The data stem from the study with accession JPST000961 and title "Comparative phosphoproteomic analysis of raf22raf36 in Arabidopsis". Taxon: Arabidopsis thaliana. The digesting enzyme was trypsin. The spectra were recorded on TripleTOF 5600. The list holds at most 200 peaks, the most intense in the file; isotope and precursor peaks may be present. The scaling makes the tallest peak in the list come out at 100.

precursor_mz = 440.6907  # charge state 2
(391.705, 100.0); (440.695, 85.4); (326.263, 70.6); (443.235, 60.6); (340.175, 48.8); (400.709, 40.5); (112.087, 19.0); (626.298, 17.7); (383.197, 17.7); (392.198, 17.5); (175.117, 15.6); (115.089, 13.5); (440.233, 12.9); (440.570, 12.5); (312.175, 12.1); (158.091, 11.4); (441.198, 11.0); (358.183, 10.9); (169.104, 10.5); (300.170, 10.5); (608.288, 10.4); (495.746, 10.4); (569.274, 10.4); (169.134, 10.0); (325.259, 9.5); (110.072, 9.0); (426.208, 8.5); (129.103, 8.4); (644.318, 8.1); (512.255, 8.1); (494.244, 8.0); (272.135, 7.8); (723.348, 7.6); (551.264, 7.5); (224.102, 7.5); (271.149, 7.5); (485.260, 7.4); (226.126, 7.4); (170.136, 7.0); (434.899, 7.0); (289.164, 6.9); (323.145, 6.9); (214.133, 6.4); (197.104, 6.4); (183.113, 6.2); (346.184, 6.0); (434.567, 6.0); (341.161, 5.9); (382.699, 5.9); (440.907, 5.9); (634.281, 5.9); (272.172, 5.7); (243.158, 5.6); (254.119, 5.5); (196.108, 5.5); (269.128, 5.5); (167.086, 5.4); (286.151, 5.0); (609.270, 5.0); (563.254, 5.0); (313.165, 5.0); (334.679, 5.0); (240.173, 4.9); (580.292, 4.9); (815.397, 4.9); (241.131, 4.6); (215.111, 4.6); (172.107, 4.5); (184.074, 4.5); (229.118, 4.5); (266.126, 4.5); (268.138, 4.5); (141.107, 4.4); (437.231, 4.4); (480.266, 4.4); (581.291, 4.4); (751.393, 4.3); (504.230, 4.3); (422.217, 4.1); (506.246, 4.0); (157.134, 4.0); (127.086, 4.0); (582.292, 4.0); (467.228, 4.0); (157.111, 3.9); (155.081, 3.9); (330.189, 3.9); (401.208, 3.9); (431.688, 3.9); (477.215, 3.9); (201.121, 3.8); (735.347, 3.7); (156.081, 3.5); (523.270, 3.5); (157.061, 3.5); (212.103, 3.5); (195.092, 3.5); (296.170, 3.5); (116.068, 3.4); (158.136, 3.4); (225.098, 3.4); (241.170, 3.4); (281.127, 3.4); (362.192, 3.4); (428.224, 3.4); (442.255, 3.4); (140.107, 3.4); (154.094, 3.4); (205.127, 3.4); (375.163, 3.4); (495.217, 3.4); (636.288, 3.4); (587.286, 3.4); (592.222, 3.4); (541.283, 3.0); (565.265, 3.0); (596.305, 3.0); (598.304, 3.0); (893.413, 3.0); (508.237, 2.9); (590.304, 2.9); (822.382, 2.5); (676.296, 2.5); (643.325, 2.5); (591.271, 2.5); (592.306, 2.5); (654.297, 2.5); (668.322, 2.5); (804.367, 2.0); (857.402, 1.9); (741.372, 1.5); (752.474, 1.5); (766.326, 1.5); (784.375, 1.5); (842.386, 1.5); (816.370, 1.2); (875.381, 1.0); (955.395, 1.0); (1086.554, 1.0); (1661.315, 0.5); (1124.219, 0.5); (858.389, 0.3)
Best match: RGGS[Phospho]PGGGR (confidence 99%)
Chemical formula: C30H54N15O14P; Mass error: -5.0 ppm; Bond coverage: 6 of 8; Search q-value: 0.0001; Neutral mass: 879.367 Da; Order not fixed by the main ion series: R1-G2
Ions assigned: y1 (175.117), y3 (289.164), y4 (346.184), y5 (443.235), b2 (214.133), b3 (271.149), b6 (592.222), y1-NH3 (158.091), y2-NH3 (215.111), y3-NH3 (272.135), y5-NH3 (426.208), y6-H3PO4 (512.255), y7-H3PO4 (569.274), y8-H3PO4 (626.298), b2-NH3 (197.104), b4-H3PO4 (340.175), b5-H3PO4 (437.231), b6-H3PO4 (494.244), b7-H3PO4 (551.264), b8-H3PO4 (608.288), a3 (243.158), parent-H3PO4++ (391.705), parent-H2O++ (431.688), parent++ (440.695), int PGG (212.103), R-NH3 immonium (112.087), parent++ iso1 (441.198)